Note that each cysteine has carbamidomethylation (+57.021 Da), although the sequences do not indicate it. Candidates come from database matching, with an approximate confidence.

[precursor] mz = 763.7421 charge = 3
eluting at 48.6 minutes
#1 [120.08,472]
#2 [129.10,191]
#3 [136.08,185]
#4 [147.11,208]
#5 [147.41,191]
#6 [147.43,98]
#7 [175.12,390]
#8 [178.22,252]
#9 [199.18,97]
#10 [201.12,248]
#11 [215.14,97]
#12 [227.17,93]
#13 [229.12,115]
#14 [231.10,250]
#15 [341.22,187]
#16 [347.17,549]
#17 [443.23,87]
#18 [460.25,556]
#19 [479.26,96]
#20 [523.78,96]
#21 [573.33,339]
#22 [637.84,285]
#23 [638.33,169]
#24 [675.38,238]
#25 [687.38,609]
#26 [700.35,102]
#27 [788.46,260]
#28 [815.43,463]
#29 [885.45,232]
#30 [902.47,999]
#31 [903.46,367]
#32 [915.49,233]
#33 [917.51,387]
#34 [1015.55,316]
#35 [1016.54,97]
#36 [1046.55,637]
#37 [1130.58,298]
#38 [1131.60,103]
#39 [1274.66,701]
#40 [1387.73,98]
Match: LLDHPVLEELDLSQNLIGDR
Est. probability: 99%
Alternative assignments: nothing close
Elemental formula: C100H165N27O34
Theoretical neutral mass: 2288.2012 Da
Precursor error: +1.4 ppm
Explained intensity: 81%
Neutral mass: 2288.204 Da
Peptide ends: one end was not made by the enzyme
Fragment assignments:
| m/z | ion |
|---|---|
| 175.12 | y1 |
| 199.18 | a2 |
| 201.12 | internal-LS |
| 227.17 | b2 |
| 229.12 | internal-LD |
| 341.22 | internal-NLI |
| 347.17 | y3 |
| 443.23 | y4-NH3 |
| 460.25 | y4 |
| 479.26 | b4 |
| 523.78 | b9^2+ |
| 573.33 | y5 |
| 637.84 | b11^2+ |
| 638.33 | b11^2+ isotope |
| 675.38 | b6 |
| 687.38 | y6 |
| 788.46 | b7 |
| 815.43 | y7 |
| 885.45 | y8-NH3 |
| 902.47 | y8 |
| 903.46 | y8 isotope |
| 915.49 | b16^2+ |
| 917.51 | b8 |
| 1015.55 | y9 |
| 1016.54 | y9 isotope |
| 1046.55 | b9 |
| 1130.58 | y10 |
| 1131.60 | y10 isotope |
| 1274.66 | b11 |

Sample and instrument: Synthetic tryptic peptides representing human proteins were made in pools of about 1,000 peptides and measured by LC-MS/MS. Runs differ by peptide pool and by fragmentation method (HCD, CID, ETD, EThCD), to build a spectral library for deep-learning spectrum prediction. Sample details: run type: standard; material: synthetic tryptic peptide pool. The instrument in this experiment was Orbitrap Fusion ETD; ions were fragmented by HCD. Origin: chemical peptide synthesis.